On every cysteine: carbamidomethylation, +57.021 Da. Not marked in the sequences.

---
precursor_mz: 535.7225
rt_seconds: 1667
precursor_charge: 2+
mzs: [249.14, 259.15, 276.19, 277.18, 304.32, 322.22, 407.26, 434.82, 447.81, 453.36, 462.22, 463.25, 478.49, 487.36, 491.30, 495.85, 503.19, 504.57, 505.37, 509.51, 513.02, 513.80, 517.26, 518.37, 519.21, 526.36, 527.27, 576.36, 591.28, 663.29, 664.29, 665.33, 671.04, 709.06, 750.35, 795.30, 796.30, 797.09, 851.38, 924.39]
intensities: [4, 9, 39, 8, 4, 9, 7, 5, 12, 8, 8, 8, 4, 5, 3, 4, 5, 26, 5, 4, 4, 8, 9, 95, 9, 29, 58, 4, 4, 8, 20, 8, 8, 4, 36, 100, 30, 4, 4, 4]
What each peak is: 664.29: y5 | 795.30: y6 | 462.22: y7 2+ | 276.19: b2 | 407.26: b3 | 924.39: b7 | 487.36: y4-NH3 | 259.15: b2-NH3 | 663.29: b5-H2O | 665.33: y5 iso1 | 796.30: y6 iso1
Proposed peptide: FQMCNQDK
Confidence: 99%
Molecular formula: C43H67N13O15S2; Backbone bonds with an ion: 4 of 7; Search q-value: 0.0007; Order taken from the database: C4-D7

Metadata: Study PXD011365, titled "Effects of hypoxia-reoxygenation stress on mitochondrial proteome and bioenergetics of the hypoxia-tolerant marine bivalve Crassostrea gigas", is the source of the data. The analysed material came from Magallana gigas. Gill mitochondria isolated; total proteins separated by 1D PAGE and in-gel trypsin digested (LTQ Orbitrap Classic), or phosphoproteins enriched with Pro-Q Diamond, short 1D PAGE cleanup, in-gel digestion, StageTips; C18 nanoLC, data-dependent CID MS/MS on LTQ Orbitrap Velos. Experimental condition: material: gill mitochondria; extract: phosphoprotein-enriched mitochondrial proteins. Proteins were subjected to digestion with trypsin. The technique used to fragment the peptides was CID. Fragment tolerance: 0.5 m/z.